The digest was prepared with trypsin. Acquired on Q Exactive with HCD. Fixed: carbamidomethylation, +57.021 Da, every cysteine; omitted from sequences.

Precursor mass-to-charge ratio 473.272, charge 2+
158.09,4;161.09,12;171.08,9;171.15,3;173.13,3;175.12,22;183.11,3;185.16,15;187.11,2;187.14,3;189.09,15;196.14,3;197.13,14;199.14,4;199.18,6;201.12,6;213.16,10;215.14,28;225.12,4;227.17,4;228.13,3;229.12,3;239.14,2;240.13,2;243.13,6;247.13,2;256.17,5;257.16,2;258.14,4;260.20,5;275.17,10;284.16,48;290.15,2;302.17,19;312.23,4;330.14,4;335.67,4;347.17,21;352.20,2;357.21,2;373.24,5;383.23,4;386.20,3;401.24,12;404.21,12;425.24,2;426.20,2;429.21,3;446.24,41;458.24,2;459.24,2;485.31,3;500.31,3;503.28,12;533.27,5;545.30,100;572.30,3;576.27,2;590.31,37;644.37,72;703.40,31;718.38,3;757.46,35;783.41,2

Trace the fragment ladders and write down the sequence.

Since the precursor at m/z 473.272 has charge 2+, its neutral mass is 944.529 Da.

y ladder as read from the C-terminus, with water plus a proton (19.018) as the base:
y1 175.12: +156.10 = R
y2 290.15: +115.03 = D
y3 347.17: +57.02 = G
y4 446.24: +99.07 = V
y5 545.30: +99.06 = V
y6 644.37: +99.07 = V
y7 757.46: +113.09 = L/I
Gap from the last y ion to MH+: 188.08 = a gap that fits G + M, or S + T (order open)

b ions, from the N-terminus, starting at a proton (1.007):
b2 189.09: +188.08 = a gap that fits S + T (order open)
b3 302.17: +113.08 = L/I
b4 401.24: +99.07 = V
b5 500.31: +99.07 = V

These singly charged ions give only part of the sequence: {188.08}LVVVGDR. L is written for L/I.

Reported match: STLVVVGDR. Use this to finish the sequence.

The gap of 188.08 is ST, calculated 188.080.
The whole peptide comes to 944.529 Da, against 944.529 measured.

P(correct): 99%
Fragment matches: 158.09 [y1-NH3]; 161.09 [a2]; 171.08 [b2-H2O]; 171.15 [internal-VV-CO]; 175.12 [y1]; 185.16 [internal-LV-CO]; 187.14 [internal-TL-CO]; 189.09 [b2]; 197.13 [internal-TL-H2O]; 199.14 [internal-VV]; 213.16 [internal-LV]; 215.14 [internal-TL]; 256.17 [internal-VVG]; 284.16 [b3-H2O]; 290.15 [y2]; 302.17 [b3]; 312.23 [internal-LVV]; 330.14 [y3-NH3]; 347.17 [y3]; 373.24 [a4]; 383.23 [b4-H2O]; 401.24 [b4]; 429.21 [y4-NH3]; 446.24 [y4]; 500.31 [b5]; 545.30 [y5]; 644.37 [y6]; 757.46 [y7]